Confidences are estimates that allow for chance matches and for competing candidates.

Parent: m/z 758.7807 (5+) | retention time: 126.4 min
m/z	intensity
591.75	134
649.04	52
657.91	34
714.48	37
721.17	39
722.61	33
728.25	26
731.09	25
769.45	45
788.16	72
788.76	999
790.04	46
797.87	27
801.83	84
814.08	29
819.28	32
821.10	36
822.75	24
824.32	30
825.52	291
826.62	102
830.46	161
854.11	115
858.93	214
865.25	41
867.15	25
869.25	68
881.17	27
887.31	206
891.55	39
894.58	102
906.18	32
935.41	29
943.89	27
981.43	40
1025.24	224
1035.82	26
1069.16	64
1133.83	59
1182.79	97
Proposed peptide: DTYLPKSVC[Carbamidomethyl]SYIPPVAGMFIWFEVDKSRYIHA
ID confidence: tentative
Not ruled out: none in contention
Peak labels: 788.76 [y20(3+)], 1025.24 [y26(3+)], 887.31 [b8-NH3 or b16-H2O(2+)], 1035.82 [y17(2+)]

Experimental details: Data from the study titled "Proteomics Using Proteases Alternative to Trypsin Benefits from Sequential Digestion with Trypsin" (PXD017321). This sample is of Schizosaccharomyces pombe OY26 origin. Experimental condition: strain: oy26; material: whole cell lysate; extract: in-gel digest with AspN. Proteins were subjected to digestion with Asp-N. Setup: LTQ Orbitrap Elite, CID. Low-resolution MS/MS; allow 0.5 m/z on fragment masses.